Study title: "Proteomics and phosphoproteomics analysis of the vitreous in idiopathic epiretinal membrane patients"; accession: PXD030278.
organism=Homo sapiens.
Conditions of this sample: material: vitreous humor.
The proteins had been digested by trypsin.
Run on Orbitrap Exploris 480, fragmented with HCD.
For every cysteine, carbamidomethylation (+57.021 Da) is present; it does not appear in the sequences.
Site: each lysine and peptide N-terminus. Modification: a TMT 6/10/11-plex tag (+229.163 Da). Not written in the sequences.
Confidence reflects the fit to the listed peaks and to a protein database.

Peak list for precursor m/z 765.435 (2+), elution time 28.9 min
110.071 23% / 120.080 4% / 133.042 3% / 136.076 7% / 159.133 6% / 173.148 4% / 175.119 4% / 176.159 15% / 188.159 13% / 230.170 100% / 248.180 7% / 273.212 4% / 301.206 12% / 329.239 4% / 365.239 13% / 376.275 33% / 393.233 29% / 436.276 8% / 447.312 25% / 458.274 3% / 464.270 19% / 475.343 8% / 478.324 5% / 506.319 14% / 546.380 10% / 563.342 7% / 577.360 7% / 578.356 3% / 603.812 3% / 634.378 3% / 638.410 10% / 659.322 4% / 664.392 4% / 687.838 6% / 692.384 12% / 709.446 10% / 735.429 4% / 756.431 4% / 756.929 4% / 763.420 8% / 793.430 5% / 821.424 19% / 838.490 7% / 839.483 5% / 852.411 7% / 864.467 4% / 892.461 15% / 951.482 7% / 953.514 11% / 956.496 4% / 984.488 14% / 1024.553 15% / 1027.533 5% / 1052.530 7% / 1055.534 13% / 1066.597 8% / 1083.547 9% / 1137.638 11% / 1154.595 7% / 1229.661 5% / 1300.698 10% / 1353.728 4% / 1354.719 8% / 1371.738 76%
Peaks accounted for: y2 447.312 | y3 546.380 | y4 709.446 | y5 838.490 | y7 1024.553 | y8 1137.638 | b1 393.233 | b2 506.319 | b3 563.342 | b4 692.384 | b5 821.424 | b6 984.488 | b7 1083.547 | a1 365.239 | a2 478.324 | a4 664.392 | a5 793.430 | a6 956.496 | precursor-H2O++ 756.431 | precursor-NH3++ 756.929 | imm. Y 136.076 | cleaved tag 230.170
Peptide: YLGEEYVKA, probability 99%
Molecular formula: C66[13C]8H114N12[15N]2O20; Theoretical neutral mass: 1528.8543 Da; Backbone bonds with an ion: 7 of 8; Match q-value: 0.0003; From protein: Serotransferrin (TF, P02787); Location: 669-677; Observed mass: 1528.855 Da